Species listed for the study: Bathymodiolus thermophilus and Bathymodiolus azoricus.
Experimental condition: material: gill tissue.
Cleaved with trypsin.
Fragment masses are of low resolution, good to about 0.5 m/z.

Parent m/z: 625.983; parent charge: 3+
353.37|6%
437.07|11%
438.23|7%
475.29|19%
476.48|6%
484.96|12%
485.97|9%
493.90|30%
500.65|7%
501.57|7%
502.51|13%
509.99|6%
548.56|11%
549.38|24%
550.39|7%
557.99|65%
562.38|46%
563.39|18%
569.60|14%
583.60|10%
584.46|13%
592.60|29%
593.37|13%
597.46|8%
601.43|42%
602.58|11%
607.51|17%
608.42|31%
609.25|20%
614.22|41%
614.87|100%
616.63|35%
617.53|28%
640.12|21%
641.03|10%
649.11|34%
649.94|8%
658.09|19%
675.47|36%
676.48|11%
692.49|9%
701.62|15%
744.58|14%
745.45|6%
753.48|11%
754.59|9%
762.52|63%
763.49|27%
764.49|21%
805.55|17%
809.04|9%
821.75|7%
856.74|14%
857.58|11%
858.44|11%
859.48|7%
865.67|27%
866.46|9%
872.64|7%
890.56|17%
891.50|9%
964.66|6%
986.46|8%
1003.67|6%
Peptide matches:
#1 NTHPFFNQQSLSSQIK	99%
Modifications: none | Molecular formula: C83H126N24O26 | Calculated mass: 1874.9275 Da | Neutral mass: 1874.927 Da
Fragment matches: 557.99 -> b9 2+ | 762.52 -> y7 | 562.38 -> y5 | 601.43 -> b10 2+ | 675.47 -> y6 | 649.11 -> b11-H2O 2+ | 493.90 -> b8 2+ | 763.49 -> y7 13C | 865.67 -> b15 2+ | 658.09 -> b11 2+ | 475.29 -> y4 | 563.39 -> y5 13C | 890.56 -> y8 | 701.62 -> b12 2+ | 484.96 -> b8-H2O 2+ | 858.44 -> b7 | 676.48 -> y6 13C | 809.04 -> b14 2+ | 692.49 -> b12-H2O 2+ | 891.50 -> y8 13C | 597.46 -> b5 | 986.46 -> b8 | 859.48 -> b7 13C | 509.99 -> y9 2+ | 476.48 -> y4 13C